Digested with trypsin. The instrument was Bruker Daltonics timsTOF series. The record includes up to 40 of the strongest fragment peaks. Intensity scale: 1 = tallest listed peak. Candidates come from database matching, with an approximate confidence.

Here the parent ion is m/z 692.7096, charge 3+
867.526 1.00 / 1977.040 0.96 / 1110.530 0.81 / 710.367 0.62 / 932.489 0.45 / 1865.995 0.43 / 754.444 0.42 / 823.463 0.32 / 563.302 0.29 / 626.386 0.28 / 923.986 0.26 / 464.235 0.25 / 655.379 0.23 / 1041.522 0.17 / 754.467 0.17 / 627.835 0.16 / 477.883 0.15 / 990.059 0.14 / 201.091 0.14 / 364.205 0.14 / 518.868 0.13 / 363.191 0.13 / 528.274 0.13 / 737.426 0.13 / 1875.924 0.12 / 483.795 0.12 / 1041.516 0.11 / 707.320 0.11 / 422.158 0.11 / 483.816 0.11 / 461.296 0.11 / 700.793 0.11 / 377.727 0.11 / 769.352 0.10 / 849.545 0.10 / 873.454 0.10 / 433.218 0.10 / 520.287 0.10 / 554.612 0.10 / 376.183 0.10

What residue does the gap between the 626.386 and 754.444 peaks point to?
Difference 128.058, in line with glutamine (Q) (residue mass 128.059).

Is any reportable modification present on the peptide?
Yes. Mods: deamidation on N17.

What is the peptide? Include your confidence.
- VLGDKIQLVGDDLFVTN[+0.9840]TK - 95%

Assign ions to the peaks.
363.191 [y3], 464.235 [y4], 563.302 [y5], 710.367 [y6], 823.463 [y7], 1110.530 [y10], 932.489 [y17²⁺], 1977.040 [y18], 626.386 [b6], 754.444 [b7], 377.727 [b7²⁺], 867.526 [b8], 483.795 [b9²⁺], 923.986 [y17-NH3²⁺], 737.426 [b7-NH3], 376.183 [int(DLF)]

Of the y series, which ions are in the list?
y3, y4, y5, y6, y7, y10, y17 and y18.

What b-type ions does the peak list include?
b6, b7, b8 and b9.

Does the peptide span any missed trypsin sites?
It contains 1, located after K5.